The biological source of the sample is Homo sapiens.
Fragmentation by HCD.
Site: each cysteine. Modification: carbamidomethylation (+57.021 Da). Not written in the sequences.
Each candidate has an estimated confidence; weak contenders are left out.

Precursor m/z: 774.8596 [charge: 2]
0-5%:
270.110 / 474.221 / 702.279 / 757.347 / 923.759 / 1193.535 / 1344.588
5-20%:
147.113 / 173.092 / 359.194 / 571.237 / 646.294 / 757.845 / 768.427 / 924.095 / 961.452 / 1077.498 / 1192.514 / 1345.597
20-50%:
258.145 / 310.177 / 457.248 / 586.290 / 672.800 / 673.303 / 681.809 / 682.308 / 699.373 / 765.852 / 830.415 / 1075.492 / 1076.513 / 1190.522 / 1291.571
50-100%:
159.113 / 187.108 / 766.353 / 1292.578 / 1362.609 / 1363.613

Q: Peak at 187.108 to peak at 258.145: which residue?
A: gap=71.037; residue=alanine (A); residue mass=71.037

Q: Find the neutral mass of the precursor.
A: Taking the proton mass 1.00728 off the m/z and then multiplying by 2 gives 1547.705 Da.

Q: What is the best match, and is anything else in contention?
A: SVATDNMMLEFYK 0.99

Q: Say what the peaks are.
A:
y1 147.113
a2 159.113
int(AT) 173.092
b2 187.108
b3 258.145
y2 310.177
b4 359.194
y3 457.248
b5 474.221
b6-NH3 571.237
y4 586.290
y10++ 646.294
y11-H2O++ 672.800
y11-NH3++ 673.303
y11++ 681.809
y11++ isotope 682.308
y5 699.373
b7-NH3 702.279
p-H2O++ 765.852
p-NH3++ 766.353
y6 830.415
y7 961.452
y8 1075.492
y9 1190.522
y10 1291.571
y10 isotope 1292.578
y11-H2O 1344.588
y11-NH3 1345.597
y11 1362.609
y11 isotope 1363.613

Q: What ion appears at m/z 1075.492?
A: The annotation at m/z 1075.492 is y8, which stands for the last 8 residues (NMMLEFYK), charge 1+.

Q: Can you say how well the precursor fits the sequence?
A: Error +3.0 ppm vs. calculated m/z 774.8573.